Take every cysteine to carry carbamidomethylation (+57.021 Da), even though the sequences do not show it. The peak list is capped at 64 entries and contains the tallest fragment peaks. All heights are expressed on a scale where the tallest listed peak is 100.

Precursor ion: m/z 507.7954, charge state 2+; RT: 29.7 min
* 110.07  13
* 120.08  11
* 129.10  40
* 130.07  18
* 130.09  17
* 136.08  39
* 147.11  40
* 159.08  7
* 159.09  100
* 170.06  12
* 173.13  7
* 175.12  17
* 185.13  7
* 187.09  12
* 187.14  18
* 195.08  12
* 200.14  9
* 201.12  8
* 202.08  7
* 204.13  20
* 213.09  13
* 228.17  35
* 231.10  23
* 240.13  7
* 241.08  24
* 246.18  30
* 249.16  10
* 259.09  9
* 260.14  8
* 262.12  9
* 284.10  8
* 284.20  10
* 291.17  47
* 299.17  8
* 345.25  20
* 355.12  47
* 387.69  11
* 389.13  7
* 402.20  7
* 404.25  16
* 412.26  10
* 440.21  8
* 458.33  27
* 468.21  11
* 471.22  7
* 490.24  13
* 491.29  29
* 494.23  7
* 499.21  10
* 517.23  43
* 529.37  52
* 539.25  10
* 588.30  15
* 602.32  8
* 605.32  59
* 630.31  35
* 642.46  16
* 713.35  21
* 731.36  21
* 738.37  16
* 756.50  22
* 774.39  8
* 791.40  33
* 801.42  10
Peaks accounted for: y1 +K at 147.11, y2 +V at 246.18, y3 +V at 345.25, y4 +L at 458.33, y5 +A at 529.37, y6 +L at 642.46, y7 +N at 756.50, b2 +EE at 259.09, y1-H2O at 129.10, y1-NH3 at 130.09, y2-H2O at 228.17, b2-H2O at 241.08, b3-H2O at 355.12, b4-H2O at 468.21, b5-H2O at 539.25, a2 at 231.10, internal ALV at 284.20, internal NLA at 299.17, internal NLAL at 412.26
Suggested sequence: EENLALVVK - 99%
Modified residues: none; Theoretical neutral mass: 1013.5757 Da; Intensity explained: 36%; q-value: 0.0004; Precursor neutral mass: 1013.576 Da; Order not shown by the fragments: none
Another precursor seems to contribute: KSDADLTWNSLSGK, 3+, precursor 507.92. Ions: y2 at 204.13, y3 at 291.17, b4 at 402.20, y4 at 404.25, y5 at 491.29, b5 at 517.23, y6 at 605.32, b6 at 630.31, b7 at 731.36, y7 at 791.40

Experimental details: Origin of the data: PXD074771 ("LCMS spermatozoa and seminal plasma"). Source organism: Equus caballus. Ejaculates separated into seminal plasma and sperm pellet; proteins digested and analysed by Vanquish nanoLC with Orbitrap Exploris 240 in DDA mode; Sequest HT search against horse UniProt proteome, 1% FDR. Sample conditions: material: seminal plasma. Digestion of the proteins employed trypsin. Precursor fragmentation: HCD.